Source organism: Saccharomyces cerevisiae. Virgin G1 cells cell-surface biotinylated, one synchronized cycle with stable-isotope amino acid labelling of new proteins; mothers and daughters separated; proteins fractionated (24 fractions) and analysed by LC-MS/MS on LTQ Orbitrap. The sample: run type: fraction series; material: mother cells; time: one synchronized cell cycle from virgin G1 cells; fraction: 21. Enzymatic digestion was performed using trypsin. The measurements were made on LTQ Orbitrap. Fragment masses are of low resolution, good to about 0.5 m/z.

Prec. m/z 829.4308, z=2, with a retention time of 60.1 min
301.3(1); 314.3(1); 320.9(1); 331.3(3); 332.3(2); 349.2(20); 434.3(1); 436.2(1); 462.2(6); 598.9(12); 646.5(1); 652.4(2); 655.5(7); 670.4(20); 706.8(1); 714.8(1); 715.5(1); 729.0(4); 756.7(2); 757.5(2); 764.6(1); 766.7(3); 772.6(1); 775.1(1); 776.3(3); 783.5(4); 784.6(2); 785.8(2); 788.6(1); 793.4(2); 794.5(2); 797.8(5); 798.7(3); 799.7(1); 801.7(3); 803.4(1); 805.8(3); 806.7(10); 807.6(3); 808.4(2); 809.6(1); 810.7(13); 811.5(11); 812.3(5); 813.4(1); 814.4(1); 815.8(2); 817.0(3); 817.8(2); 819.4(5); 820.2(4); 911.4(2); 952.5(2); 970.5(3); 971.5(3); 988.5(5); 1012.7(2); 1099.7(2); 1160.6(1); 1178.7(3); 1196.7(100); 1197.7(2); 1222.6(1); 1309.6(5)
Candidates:
#1 NSFIPSTQIPHSTTK, probability 0.98
Modifications: none; Elemental formula: C73H116N20O24; Mass error: -0.1 ppm; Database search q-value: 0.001; Source protein: Transcriptional regulatory protein TOD6 (TOD6, P34219); Order taken from the database: N1-S2, F3-I4, P5-T7, P10-K15
Explained peaks: 1196.7 y11; 670.4 y6; 349.2 b3 or y3; 598.9 y11++; 462.2 b4; 988.5 b9; 783.5 y7; 729.0 y13++; 1178.7 y11-H2O; 970.5 b9-H2O; 911.4 y8; 1197.7 y11 isotope; 784.6 y7 isotope